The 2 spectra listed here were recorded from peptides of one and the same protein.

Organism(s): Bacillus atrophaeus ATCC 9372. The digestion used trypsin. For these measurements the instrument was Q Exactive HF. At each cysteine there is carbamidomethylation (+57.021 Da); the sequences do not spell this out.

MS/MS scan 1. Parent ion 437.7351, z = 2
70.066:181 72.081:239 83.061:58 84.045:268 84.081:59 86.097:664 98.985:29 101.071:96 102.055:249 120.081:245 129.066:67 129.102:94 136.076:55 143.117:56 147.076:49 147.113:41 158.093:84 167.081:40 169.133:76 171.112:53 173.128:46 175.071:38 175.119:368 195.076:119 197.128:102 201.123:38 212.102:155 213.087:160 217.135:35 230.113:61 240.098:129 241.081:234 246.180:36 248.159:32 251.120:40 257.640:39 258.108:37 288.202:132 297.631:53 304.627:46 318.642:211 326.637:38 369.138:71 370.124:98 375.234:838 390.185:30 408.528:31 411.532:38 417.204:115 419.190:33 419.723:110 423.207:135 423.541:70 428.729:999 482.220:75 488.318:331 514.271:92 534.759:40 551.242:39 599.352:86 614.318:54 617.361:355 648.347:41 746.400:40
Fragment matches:
175.119,y1 +R
288.202,y2 +I
375.234,y3 +S
488.318,y4 +I
617.361,y5 +E
746.400,y6 +E
258.108,b2 +QE
158.093,y1-NH3
599.352,y5-H2O
240.098,b2-H2O
241.081,b2-NH3
369.138,b3-H2O
370.124,b3-NH3
482.220,b4-H2O
101.071,a1
230.113,a2
428.729,parent-H2O++
173.128,int IS-CO
201.123,int IS
84.045,imm. E-H2O
86.097,imm. L/I
102.055,imm. E
ID: QEEISIR - 99%

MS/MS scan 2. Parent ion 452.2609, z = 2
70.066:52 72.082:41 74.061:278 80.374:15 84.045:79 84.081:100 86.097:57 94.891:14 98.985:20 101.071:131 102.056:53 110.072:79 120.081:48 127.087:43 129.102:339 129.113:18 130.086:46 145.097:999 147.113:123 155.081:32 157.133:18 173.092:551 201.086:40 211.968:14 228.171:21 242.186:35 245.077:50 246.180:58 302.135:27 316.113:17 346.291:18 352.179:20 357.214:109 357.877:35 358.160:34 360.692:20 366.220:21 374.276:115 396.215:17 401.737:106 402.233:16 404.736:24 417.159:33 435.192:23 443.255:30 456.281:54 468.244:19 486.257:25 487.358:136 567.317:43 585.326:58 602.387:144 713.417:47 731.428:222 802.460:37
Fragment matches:
147.113,y1 +K
246.180,y2 +V
374.276,y3 +K
487.358,y4 +I
602.387,y5 +D
731.428,y6 +E
366.220,y6++
802.460,y7 +A
401.737,y7++
173.092,b2 +TA
302.135,b3 +E
417.159,b4 +D
129.102,y1-H2O
130.086,y1-NH3
228.171,y2-H2O
713.417,y6-H2O
357.214,y6-H2O++
155.081,b2-H2O
74.061,a1
145.097,a2
443.255,parent-H2O++
201.086,int AE
242.186,int IK
245.077,int ED
316.113,int AED
358.160,int EDI
456.281,int DIKV
486.257,int EDIK
72.082,imm. V
84.045,imm. E-H2O
84.081,imm. K-NH3
86.097,imm. L/I
102.056,imm. E
ID: TAEDIKVK - 99%

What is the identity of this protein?
Cell shape-determining protein MreB (mreB, A0ABN3ZDS0).

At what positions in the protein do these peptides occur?
TAEDIKVK (202-209), QEEISIR (219-225).

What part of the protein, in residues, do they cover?
A total of 15 of 333 residues (5%).